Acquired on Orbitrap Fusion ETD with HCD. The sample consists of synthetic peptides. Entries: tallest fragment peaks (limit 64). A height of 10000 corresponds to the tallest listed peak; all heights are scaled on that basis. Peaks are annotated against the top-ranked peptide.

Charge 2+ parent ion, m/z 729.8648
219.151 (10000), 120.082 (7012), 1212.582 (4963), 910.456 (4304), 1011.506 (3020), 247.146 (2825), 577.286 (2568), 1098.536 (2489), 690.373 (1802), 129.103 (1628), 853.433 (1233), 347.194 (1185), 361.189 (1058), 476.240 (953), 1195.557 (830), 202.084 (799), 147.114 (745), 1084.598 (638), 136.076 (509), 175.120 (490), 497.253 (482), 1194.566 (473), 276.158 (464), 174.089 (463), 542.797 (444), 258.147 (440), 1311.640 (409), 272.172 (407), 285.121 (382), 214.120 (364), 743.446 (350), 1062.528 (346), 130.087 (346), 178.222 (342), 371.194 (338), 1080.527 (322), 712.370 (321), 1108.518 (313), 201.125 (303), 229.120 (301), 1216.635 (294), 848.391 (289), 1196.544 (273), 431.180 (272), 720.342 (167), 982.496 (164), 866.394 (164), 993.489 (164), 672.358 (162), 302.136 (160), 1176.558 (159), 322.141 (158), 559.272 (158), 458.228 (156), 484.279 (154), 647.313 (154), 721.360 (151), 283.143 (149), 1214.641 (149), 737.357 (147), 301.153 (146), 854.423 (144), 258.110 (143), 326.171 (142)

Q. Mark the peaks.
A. 120.082 Imm-F | 129.103 y1-H2O | 130.087 y1-NH3 | 136.076 Imm-Y | 147.114 y1 | 174.089 internal NS-CO | 202.084 internal NS | 214.120 internal VN | 219.151 a2 | 247.146 b2 | 258.147 y2-H2O | 276.158 y2 | 283.143 internal VNS-H2O | 301.153 internal VNS | 302.136 internal TEA | 322.141 internal TGY | 347.194 y3 | 361.189 b3 | 431.180 internal TEAE | 458.228 y4-H2O | 476.240 y4 | 497.253 y9-H2O++ | 559.272 y5-H2O | 577.286 y5 | 672.358 y6-H2O | 690.373 y6 | 853.433 y7 | 854.423 y7 isotope | 910.456 y8 | 993.489 y9-H2O | 1011.506 y9 | 1080.527 y10-H2O | 1098.536 y10 | 1194.566 y11-H2O | 1195.557 y11-NH3 | 1196.544 y11-NH3 isotope | 1212.582 y11 | 1311.640 y12

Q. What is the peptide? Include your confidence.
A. FVNSTGYLTEAEK (secure, 99%)

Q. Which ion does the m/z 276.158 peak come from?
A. m/z: 276.158 | Ion: y2 | Description: the last 2 residues (EK), charge 1+

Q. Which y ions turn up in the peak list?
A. y1, y2, y3, y4, y5, y6, y7, y8, y9, y10, y11 and y12.

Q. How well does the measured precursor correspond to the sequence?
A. The theoretical m/z is 729.8592, which gives an error of +7.7 ppm.

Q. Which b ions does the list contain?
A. b2 and b3.